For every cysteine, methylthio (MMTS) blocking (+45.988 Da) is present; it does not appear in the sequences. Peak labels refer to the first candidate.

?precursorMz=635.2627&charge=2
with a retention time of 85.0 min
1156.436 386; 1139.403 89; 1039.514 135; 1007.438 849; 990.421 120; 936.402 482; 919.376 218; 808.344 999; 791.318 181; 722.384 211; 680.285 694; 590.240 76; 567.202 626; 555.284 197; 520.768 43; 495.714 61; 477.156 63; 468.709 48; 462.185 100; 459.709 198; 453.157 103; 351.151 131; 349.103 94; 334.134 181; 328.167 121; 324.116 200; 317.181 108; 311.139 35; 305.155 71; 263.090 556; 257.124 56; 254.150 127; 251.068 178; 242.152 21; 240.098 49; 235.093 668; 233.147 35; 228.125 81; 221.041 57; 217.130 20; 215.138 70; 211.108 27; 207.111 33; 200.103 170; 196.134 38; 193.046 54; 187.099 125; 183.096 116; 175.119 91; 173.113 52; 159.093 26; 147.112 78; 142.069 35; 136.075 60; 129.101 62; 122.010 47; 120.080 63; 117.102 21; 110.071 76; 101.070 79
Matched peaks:
175.119 y1 +R
324.116 y2 +C
453.157 y3 +E
567.202 y4 +N
680.285 y5 +I
808.344 y6 +Q
936.402 y7 +Q
468.709 y7^2+
1007.438 y8 +A
1156.436 y9 +C
263.090 b2 +LC
462.185 b4 +AQ
590.240 b5 +Q
791.318 y6-NH3
919.376 y7-NH3
990.421 y8-NH3
495.714 y8-NH3^2+
1139.403 y9-NH3
235.093 a2
193.046 internal CA-CO
200.103 internal AQ
221.041 internal CA
242.152 internal QI
257.124 internal QQ
477.156 internal CAQQ
101.070 imm. Q
Sequence: LCAQQINECR 0.99
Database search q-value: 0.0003
From protein: VWFA domain-containing protein (HPBE_LOCUS5306, A0A3P8AHZ4)
Position in protein: 1688-1697

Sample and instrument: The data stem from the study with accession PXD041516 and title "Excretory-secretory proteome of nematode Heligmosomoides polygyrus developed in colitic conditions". Sample source (organism): Heligmosomoides polygyrus bakeri. Experimental condition: material: excretory-secretory products; time: L4 stage (6 days post infection). Proteolysis: trypsin. The instrument in this experiment was LTQ Orbitrap Elite.